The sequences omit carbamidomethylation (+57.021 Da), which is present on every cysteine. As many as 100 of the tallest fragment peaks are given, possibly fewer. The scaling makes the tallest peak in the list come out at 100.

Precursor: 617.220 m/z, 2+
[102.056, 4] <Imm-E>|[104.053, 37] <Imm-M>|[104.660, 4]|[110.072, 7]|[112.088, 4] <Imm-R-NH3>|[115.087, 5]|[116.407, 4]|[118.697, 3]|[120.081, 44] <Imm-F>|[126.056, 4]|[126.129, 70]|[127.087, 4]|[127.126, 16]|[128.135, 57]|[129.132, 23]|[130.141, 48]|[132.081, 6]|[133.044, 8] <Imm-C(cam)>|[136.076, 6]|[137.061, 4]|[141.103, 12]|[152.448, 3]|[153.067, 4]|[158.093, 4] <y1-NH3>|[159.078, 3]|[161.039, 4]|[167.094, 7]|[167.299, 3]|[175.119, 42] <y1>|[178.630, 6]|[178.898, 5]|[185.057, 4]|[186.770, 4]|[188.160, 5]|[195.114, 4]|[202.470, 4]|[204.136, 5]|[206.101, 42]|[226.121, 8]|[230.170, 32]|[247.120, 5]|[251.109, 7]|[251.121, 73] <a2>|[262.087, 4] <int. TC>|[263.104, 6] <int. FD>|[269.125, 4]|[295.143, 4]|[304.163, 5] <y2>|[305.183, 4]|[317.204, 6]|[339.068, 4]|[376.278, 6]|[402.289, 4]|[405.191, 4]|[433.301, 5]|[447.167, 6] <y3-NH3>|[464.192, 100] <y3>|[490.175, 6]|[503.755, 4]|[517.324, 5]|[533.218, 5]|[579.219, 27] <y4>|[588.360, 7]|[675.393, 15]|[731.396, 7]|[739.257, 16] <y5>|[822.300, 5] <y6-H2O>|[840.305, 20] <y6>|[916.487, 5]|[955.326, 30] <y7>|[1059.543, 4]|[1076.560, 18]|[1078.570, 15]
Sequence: MFDTCN(+0.98)CER
P(correct): 99%
Also possible: none close
Monoisotopic mass: 1232.4260 Da
Share of listed intensity explained: 44%
Backbone bonds with an ion: 7 of 8
Neutral mass: 1232.425 Da

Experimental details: Biological source: Homo sapiens. Sample conditions: material: induced sputum supernatant. Peptide fragmentation: HCD.